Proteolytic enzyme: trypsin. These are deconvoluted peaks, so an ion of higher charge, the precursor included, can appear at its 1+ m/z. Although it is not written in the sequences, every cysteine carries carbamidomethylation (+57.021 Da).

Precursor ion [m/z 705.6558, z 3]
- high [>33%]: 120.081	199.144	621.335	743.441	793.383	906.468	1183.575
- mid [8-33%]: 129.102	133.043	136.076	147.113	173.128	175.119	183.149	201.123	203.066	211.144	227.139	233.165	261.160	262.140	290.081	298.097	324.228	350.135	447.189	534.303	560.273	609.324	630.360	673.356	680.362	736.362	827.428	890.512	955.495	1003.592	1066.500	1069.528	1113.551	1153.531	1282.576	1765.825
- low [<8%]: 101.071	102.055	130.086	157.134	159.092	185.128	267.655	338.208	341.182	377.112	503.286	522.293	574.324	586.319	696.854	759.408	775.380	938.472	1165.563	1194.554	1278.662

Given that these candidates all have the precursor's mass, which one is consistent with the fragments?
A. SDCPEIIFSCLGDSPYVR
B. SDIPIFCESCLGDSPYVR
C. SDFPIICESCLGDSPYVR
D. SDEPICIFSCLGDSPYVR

(C)

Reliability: very strong
Fragment matches: 175.119 y1 | 534.303 y4 | 267.655 y4++ | 621.335 y5 | 736.362 y6 | 793.383 y7 | 906.468 y8 | 1066.500 y9 | 1153.531 y10 | 1282.576 y11 | 1765.825 y15 | 203.066 b2 | 350.135 b3 | 447.189 b4 | 560.273 b5 | 673.356 b6 | 775.380 y7-H2O | 183.149 internal PI-CO | 211.144 internal PI | 290.081 internal CE | 324.228 internal PII | 377.112 internal CES | 102.055 imm E | 120.081 imm F | 133.043 imm C(cam) | 136.076 imm Y